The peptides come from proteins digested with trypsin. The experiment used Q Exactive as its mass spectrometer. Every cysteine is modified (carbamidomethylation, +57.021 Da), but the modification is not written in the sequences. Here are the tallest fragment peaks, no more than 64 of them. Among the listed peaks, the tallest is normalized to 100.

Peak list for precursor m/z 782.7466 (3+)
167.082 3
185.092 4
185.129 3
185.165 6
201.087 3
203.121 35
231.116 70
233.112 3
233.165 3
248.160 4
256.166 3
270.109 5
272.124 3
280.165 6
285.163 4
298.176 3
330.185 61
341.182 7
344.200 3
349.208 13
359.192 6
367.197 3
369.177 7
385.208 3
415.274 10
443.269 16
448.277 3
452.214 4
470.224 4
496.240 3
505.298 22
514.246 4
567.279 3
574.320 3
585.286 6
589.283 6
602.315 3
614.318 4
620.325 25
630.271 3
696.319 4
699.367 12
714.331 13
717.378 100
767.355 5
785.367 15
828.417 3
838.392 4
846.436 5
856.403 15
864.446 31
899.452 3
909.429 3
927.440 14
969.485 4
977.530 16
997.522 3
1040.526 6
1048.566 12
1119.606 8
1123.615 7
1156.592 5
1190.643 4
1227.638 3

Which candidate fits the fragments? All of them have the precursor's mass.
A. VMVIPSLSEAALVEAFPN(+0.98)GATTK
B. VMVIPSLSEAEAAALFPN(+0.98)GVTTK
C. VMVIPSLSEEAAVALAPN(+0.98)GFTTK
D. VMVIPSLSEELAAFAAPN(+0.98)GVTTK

B (VMVIPSLSEAEAAALFPN(+0.98)GVTTK). The b and y ions that match come to 5 for A, 17 for B, 9 for C and 10 for D.

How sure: high
Peak assignments: 248.160 y2 | 349.208 y3 | 448.277 y4 | 505.298 y5 | 620.325 y6 | 717.378 y7 | 359.192 y7++ | 864.446 y8 | 977.530 y9 | 1048.566 y10 | 1119.606 y11 | 1190.643 y12 | 231.116 b2 | 330.185 b3 | 443.269 b4 | 1156.592 b11 | 1227.638 b12 | 602.315 y6-H2O | 699.367 y7-H2O | 846.436 y8-H2O | 203.121 a2 | 415.274 a4 | 167.082 PS-H2O internal | 185.092 PS internal | 185.129 AL internal | 201.087 EA internal | 256.166 AAL internal | 270.109 PN(+0.98)G internal | 272.124 AEA internal | 280.165 IPS-H2O internal | 298.176 IPS internal | 344.200 MVI internal | 369.177 PN(+0.98)GV internal | 385.208 PSLS internal | 470.224 PN(+0.98)GVT internal | 585.286 PSLSEA internal